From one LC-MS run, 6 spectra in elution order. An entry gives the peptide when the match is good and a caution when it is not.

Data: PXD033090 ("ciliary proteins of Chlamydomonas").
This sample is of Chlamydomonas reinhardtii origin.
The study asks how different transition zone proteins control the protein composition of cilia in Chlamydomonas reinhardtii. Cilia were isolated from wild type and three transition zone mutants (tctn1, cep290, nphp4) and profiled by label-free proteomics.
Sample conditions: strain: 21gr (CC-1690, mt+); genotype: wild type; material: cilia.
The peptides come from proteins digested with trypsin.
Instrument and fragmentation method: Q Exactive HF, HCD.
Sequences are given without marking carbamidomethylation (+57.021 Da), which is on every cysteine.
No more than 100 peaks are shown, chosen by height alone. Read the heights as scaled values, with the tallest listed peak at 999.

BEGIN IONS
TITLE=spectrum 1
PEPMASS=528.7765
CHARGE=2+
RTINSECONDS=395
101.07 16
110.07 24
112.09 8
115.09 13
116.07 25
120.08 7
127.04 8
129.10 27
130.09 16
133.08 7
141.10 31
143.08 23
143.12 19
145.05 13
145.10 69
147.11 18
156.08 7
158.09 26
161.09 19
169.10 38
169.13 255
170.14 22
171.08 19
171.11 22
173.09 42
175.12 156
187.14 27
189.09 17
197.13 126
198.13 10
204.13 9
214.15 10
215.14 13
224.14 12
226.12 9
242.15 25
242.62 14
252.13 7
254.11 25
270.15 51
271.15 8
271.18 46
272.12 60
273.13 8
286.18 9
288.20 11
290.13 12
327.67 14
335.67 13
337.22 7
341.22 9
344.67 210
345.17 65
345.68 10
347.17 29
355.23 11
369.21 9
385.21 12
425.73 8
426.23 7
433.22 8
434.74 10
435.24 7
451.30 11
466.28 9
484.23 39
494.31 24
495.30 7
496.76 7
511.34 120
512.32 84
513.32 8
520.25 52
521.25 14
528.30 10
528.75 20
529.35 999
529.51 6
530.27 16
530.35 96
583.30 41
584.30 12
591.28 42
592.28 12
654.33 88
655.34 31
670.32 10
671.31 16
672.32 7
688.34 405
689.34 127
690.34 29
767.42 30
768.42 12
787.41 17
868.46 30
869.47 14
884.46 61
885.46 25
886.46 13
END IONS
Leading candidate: TAPVPASGNSR
ID confidence: 95%
Lower-ranked matches: none
Monoisotopic mass: 1055.5360 Da
Protein's organism: Chlamydomonas reinhardtii
Peak labels: 688.34 -> y7; 169.13 -> PV-CO internal; 344.67 -> y7++; 175.12 -> y1; 689.34 -> y7 isotope; 197.13 -> PV internal; 145.10 -> a2; 345.17 -> y7++ isotope; 884.46 -> y9; 520.25 -> y5; 270.15 -> b3; 173.09 -> b2; 591.28 -> y6; 169.10 -> AP internal; 141.10 -> AP-CO internal; 690.34 -> y7 2nd isotope; 158.09 -> y1-NH3; 242.15 -> a3; 885.46 -> y9 isotope; 170.14 -> PV-CO internal isotope; 787.41 -> y8; 671.31 -> y7-NH3; 521.25 -> y5 isotope; 335.67 -> y7-H2O++; 592.28 -> y6 isotope; 198.13 -> PV internal isotope; 670.32 -> y7-H2O; 345.68 -> y7++ 2nd isotope; 341.22 -> a4; 369.21 -> b4; 112.09 -> immonium R-NH3; 433.22 -> y4; 271.15 -> b3 isotope; 672.32 -> y7-NH3 isotope; 252.13 -> b3-H2O

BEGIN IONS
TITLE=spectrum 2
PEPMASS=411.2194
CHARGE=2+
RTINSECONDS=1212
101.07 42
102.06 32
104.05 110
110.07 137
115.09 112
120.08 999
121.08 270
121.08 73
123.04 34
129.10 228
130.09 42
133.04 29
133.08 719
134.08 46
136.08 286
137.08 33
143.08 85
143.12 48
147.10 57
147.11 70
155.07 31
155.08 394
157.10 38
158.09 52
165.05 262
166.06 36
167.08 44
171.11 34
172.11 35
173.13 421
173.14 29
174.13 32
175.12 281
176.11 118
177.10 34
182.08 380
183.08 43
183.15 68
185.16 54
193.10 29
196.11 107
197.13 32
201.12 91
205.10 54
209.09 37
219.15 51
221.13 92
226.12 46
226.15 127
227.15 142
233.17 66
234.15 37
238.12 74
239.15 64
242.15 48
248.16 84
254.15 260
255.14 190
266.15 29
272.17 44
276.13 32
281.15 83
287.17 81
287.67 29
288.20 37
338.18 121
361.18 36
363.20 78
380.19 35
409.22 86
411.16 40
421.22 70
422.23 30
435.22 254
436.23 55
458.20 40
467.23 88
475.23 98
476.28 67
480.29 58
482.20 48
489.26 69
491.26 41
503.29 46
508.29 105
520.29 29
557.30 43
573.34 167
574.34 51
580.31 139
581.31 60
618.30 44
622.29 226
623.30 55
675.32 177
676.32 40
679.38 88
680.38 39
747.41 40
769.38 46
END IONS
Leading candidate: unknown

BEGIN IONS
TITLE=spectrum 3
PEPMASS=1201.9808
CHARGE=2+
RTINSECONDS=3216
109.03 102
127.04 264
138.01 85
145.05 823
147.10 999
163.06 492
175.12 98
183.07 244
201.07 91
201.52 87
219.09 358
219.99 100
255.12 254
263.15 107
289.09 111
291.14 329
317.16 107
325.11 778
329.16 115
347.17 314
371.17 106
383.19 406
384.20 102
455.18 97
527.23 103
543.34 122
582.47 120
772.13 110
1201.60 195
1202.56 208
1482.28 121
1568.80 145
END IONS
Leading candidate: unassigned

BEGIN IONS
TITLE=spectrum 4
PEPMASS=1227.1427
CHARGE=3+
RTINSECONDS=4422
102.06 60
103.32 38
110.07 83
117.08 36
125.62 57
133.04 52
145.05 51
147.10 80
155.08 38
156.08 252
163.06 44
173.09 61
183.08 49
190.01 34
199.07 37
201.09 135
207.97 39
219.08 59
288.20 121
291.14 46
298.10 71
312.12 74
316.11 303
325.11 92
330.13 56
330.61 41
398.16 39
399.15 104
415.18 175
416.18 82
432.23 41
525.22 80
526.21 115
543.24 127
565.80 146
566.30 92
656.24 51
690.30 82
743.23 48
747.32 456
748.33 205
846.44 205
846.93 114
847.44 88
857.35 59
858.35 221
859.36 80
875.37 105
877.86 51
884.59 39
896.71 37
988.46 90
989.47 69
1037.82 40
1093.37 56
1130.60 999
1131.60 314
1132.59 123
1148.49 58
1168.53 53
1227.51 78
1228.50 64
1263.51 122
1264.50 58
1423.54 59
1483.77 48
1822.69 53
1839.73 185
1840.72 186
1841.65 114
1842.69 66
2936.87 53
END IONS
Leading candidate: unidentified

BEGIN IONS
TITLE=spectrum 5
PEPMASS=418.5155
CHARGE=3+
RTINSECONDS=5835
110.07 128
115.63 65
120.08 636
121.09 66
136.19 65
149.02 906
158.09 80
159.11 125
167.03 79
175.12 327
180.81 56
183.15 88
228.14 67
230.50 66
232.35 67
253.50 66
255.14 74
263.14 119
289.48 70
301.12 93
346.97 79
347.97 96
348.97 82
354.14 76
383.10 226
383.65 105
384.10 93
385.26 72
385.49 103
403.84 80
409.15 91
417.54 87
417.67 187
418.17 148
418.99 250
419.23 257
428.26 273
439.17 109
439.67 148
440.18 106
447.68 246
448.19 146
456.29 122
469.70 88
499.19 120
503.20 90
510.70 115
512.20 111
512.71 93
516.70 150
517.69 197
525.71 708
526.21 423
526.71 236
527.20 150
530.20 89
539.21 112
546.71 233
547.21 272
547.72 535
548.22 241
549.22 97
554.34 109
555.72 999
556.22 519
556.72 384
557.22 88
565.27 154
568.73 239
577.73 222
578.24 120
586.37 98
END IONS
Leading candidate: unknown

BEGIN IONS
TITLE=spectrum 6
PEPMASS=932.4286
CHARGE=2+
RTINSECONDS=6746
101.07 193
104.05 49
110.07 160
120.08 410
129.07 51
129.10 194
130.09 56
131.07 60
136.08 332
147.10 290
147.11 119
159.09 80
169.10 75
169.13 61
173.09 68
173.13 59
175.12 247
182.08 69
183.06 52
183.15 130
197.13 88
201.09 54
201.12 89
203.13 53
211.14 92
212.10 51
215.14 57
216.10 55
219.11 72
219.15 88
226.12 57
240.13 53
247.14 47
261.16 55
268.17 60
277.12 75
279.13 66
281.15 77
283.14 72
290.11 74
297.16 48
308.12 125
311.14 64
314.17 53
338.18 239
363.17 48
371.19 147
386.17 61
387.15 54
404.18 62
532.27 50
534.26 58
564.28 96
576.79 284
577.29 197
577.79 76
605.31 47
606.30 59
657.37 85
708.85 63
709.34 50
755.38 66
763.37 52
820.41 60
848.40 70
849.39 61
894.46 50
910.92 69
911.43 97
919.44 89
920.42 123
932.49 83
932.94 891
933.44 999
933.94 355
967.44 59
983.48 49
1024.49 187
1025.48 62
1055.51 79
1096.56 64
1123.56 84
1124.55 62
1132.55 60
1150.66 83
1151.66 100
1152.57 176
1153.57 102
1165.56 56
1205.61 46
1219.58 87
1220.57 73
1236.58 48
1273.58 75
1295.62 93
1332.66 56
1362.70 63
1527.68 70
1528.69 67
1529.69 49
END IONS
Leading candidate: none found